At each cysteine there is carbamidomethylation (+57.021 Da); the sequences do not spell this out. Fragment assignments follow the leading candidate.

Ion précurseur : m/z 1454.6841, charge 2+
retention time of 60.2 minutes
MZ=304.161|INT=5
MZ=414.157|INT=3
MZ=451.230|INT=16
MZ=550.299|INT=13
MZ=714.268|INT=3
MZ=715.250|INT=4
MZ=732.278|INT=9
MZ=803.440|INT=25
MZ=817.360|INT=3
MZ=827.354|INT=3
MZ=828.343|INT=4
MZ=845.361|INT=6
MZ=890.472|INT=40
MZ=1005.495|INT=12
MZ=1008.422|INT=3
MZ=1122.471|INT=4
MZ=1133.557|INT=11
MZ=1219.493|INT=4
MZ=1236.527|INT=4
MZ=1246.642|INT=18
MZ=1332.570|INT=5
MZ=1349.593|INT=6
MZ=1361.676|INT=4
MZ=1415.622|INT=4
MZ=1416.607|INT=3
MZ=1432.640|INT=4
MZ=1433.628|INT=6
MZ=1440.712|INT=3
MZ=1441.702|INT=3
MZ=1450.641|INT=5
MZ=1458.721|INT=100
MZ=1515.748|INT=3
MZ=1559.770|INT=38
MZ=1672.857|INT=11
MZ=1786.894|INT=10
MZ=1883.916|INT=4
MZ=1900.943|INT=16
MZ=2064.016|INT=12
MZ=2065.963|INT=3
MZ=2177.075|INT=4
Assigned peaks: 304.161 (y_2 +ER) | 451.230 (y_3 +F) | 550.299 (y_4 +V) | 803.440 (y_7 +PGV) | 890.472 (y_8 +S) | 1005.495 (y_9 +D) | 1133.557 (y_10 +Q) | 1246.642 (y_11 +L) | 1361.676 (y_12 +D) | 1458.721 (y_13 +P) | 1559.770 (y_14 +T) | 1672.857 (y_15 +L) | 1786.894 (y_16 +N) | 1900.943 (y_17 +N) | 2064.016 (y_18 +Y) | 2177.075 (y_19 +L) | 732.278 (b_8) | 845.361 (b_9 +L) | 1008.422 (b_10 +Y) | 1122.471 (b_11 +N) | 1349.593 (b_13 +NL) | 1450.641 (b_14 +T) | 1440.712 (y_13-18) | 1441.702 (y_13-17) | 1883.916 (y_17-17) | 414.157 (b_5-18) | 714.268 (b_8-18) | 715.250 (b_8-17) | 827.354 (b_9-18) | 828.343 (b_9-17) | 1219.493 (b_12-17) | 1332.570 (b_13-17) | 1432.640 (b_14-18) | 1433.628 (b_14-17)
Match: AN[+0.9840]SASANDLYNNLTPDLQDSPGVVFER
Confidence: highly likely, 85%
Close rivals: ANSASAN[+0.9840]DLYNNLTPDLQDSPGVVFER (less likely, 5%)
Positional isomers that this scan does not fully resolve.
Calculated mass: 2907.3523 Da
Explained intensity: 95%
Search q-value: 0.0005
Source protein: Soluble lytic murein transglycosylase SdpA (sdpA, A0A0H3C7P1)

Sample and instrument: Sample source (organism): Caulobacter vibrioides. Experimental condition: strain: NA1000 derivative; material: cells; extract: anti-FLAG co-immunoprecipitation after formaldehyde crosslinking. Protein cleavage by trypsin. Measured on Q Exactive Plus (HCD).